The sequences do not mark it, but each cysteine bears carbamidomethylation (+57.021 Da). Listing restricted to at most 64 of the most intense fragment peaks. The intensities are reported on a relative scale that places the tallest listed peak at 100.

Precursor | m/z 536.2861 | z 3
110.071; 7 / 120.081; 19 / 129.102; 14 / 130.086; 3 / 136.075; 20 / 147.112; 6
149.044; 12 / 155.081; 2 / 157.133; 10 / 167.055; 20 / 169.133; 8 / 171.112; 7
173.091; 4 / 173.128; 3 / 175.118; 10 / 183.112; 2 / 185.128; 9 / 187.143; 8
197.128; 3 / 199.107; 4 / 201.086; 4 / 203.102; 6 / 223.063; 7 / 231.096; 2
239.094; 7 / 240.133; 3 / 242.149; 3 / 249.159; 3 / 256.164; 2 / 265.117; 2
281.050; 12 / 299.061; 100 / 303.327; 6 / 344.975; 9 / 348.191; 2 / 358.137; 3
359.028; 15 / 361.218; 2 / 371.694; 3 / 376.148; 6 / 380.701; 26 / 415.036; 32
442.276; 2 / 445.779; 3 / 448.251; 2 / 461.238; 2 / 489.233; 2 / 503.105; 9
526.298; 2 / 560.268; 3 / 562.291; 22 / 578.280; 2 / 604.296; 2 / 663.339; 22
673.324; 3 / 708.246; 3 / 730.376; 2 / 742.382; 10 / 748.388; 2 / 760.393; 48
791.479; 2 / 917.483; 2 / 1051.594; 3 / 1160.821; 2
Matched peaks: 361.22 [y3]; 448.25 [y4]; 562.29 [y5]; 663.34 [y6]; 760.39 [y7]; 380.70 [y7(2+)]; 231.10 [b2]; 578.28 [b5]; 748.39 [b7]; 742.38 [y7-H2O]; 371.69 [y7-H2O(2+)]; 376.15 [b3-H2O]; 489.23 [b4-H2O]; 560.27 [b5-H2O]; 730.38 [b7-H2O]; 203.10 [a2]; 242.15 [internal-ALG]; 348.19 [internal-YIA]; 136.08 [imm(Y)]
Best hit: ETYIALGVPTNSTAR(+14.02) (confidence 0.40)
Measured neutral mass: 1605.836 Da

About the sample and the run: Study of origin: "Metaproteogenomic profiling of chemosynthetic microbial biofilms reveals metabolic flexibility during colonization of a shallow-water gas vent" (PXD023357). The sample: organism: microbial mat metagenome (Epsilon- and Gammaproteobacteria); material: filamentous microbial biofilm; setting: shallow-water marine gas vent, about 3 m depth; extract: total protein, Laemmli buffer and urea, in-gel trypsin digest; method: label-free nanoLC-MS/MS, C18, Q Exactive HF, data-dependent acquisition. Enzyme: trypsin.